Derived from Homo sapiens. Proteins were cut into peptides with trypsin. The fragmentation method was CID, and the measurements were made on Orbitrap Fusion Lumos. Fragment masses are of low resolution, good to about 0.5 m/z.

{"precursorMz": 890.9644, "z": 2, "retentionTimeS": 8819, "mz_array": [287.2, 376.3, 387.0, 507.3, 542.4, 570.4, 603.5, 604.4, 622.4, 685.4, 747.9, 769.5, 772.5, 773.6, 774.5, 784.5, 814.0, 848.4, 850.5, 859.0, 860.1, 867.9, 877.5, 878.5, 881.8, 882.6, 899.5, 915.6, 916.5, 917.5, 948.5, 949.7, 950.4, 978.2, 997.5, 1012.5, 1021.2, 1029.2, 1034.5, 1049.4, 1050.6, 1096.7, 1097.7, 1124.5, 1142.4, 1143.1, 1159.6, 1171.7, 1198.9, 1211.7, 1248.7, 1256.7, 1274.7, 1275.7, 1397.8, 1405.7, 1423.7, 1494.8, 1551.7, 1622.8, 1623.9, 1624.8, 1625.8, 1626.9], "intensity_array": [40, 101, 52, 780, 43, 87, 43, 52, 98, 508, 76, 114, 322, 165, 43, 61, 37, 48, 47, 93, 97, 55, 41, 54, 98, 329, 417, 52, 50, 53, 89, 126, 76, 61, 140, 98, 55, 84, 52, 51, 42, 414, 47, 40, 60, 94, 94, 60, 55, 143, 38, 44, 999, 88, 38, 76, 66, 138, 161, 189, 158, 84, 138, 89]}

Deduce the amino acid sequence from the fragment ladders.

Precursor at m/z 890.9644 and 2+, hence neutral mass 1779.914 Da.

The y series is read from the C-terminus and starts from water plus a proton (19.018):
y1 376.3: +357.3 = K(+229.16)
y2 507.3: +131.0 = M
y3 622.4: +115.1 = D
y4 769.5: +147.1 = F
y5 882.6: +113.1 = L/I
y6 997.5: +114.9 = D
y7 1096.7: +99.2 = V
y8 1211.7: +115.0 = D
y ion 1397.8: +186.1 = a mass that would fit W, or A + D, or E + G, or S + V
y ion 1494.8: +97.0 = P
Beyond the last y ion, up to the whole peptide (MH+): 286.1 = G with the terminal +229.16

b series | from N-terminus | start H+ (1.007):
b1 287.2: +286.2 = G with the terminal +229.16
b ion 570.4: +283.2 = a mass that would fit P + W
b ion 685.4: +115.0 = D
b ion 784.5: +99.1 = V
b ion 899.5: +115.0 = D
b ion 1012.5: +113.0 = L/I
b ion 1159.6: +147.1 = F
b ion 1274.7: +115.1 = D
b ion 1405.7: +131.0 = M
MH+ less water exceeds the last b ion by 357.2, corresponding to K(+229.16)

So far the sequence reads [+229.1629]-GP[186.1 Da]DVDLFDMK[+229.1629], with masses in place of the unread parts. Any L could be I.

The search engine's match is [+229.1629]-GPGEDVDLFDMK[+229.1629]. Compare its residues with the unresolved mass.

The gap of 186.1 is GE, calculated 186.064.
Calculated mass 1779.912 Da; observed 1779.914 Da.

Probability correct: 0.99
Fragment annotation: {"376.3": "y1", "507.3": "y2", "622.4": "y3", "769.5": "y4", "882.6": "y5", "997.5": "y6", "1096.7": "y7", "1211.7": "y8", "1397.8": "y10", "1494.8": "y11", "747.9": "y11^2", "287.2": "b1", "570.4": "b4", "685.4": "b5", "784.5": "b6", "899.5": "b7", "1012.5": "b8", "1159.6": "b9", "1274.7": "b10", "1405.7": "b11", "604.4": "y3-H2O", "1256.7": "b10-H2O", "542.4": "a4", "881.8": "parent-H2O^2", "1097.7": "y7 13C", "1275.7": "b10 13C"}